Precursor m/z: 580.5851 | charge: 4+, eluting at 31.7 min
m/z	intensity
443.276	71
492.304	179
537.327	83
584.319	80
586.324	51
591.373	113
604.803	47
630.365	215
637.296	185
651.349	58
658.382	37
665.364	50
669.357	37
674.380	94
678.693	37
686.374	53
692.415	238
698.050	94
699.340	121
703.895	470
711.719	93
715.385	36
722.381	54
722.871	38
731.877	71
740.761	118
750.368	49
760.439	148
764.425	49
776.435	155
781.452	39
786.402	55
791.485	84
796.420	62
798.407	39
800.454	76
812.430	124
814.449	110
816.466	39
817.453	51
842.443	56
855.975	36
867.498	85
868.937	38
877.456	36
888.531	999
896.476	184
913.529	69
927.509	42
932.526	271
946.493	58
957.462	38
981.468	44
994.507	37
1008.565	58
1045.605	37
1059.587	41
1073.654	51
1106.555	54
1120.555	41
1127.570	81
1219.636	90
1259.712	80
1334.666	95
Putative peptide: VKDDKTLLFGEK[Carbamidomethyl]PVTVFGIR - probable
PTMs: carbamidomethylation on K12
Precursor error: +4.9 ppm
Bonds covered: 11 of 19
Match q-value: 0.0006
Observed mass: 2318.311 Da
Matched peaks:
y9 2+	537.327
b5	586.324
y5	591.373
y11 2+	630.365
b6-H2O	669.357
y6	692.415
y18 3+	698.050
y12 2+	703.895
y19 3+	740.761
y13 2+	760.439
y7	791.485
b7	800.454
b14 2+	814.449
b15-H2O 2+	855.975
y15 2+	867.498
y8	888.531
b8	913.529
y9	1073.654
y11	1259.712

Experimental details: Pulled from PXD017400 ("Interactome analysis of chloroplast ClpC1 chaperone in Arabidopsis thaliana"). The sample comes from Arabidopsis thaliana. Conditions of this sample: material: rosette leaf, StrepTactin affinity eluate. Digestion was done with trypsin. The experiment used Q Exactive as its mass spectrometer.